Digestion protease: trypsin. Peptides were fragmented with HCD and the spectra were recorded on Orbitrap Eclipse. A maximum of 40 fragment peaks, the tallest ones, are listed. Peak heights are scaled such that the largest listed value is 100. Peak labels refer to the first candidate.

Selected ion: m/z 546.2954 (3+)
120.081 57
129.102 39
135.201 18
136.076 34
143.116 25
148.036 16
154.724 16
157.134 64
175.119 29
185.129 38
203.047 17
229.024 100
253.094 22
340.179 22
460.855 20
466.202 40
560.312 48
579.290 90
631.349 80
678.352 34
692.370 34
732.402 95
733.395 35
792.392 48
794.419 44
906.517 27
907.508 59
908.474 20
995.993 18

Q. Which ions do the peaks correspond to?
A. 175.12 -> y1; 560.31 -> y5; 631.35 -> y6; 732.40 -> y7; 253.09 -> b2; 466.20 -> b5; 579.29 -> b6; 678.35 -> b7; 792.39 -> b8

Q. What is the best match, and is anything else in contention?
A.
1. DHGGVIVNITATLGNR (high, 99%)

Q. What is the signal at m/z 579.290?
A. For m/z 579.290, the assignment is b6: the first 6 residues (DHGGVI), charge 1+.

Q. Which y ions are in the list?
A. y1, y5, y6 and y7.

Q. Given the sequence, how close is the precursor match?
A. Computed m/z 546.2970, giving -3.0 ppm error.

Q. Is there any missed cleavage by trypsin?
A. Zero.